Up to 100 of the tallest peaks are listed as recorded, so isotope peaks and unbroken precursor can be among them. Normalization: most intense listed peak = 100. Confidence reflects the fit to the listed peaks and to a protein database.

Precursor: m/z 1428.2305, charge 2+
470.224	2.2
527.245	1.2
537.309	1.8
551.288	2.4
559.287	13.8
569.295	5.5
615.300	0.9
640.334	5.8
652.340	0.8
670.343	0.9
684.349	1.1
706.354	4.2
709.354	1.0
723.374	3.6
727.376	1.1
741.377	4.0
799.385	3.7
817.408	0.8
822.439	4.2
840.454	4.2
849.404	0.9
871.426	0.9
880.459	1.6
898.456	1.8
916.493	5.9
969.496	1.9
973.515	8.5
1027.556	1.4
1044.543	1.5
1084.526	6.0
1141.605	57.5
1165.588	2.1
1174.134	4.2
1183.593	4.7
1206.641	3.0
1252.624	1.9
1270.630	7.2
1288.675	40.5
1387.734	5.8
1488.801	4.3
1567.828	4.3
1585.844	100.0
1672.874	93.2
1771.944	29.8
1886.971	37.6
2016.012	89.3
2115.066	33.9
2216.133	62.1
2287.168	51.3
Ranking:
* LGDPSVATVEDVSPTVFPAGPLFPTEGR | confident
Modifications: none | Chemical formula: C129H199N31O42 | Cleavages seen: 18 of 27 | Precursor neutral mass: 2854.446 Da
Explained peaks:
ion	m/z
b(5)	470.224
b(6)-18	551.288
y(5)	559.287
b(6)	569.295
b(7)	640.334
y(6)	706.354
b(8)-18	723.374
b(8)	741.377
b(9)-18	822.439
b(9)	840.454
y(8)	916.493
b(10)	969.496
y(9)	973.515
y(10)	1044.543
b(11)	1084.526
y(11)	1141.605
b(12)-18	1165.588
b(12)	1183.593
b(13)-18	1252.624
b(13)	1270.630
y(12)	1288.675
y(13)	1387.734
y(14)	1488.801
y(15)-18	1567.828
y(15)	1585.844
y(16)	1672.874
y(17)	1771.944
y(18)	1886.971
y(19)	2016.012
y(20)	2115.066
y(21)	2216.133
y(22)	2287.168

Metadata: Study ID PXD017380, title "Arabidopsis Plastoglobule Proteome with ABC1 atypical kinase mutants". The biological source of the sample is Arabidopsis thaliana. Sample conditions: strain: Col-0; time: 2.5 weeks growth; medium: soil, 16 hour photoperiod. The digest was prepared with trypsin. Acquisition instrument: Q Exactive.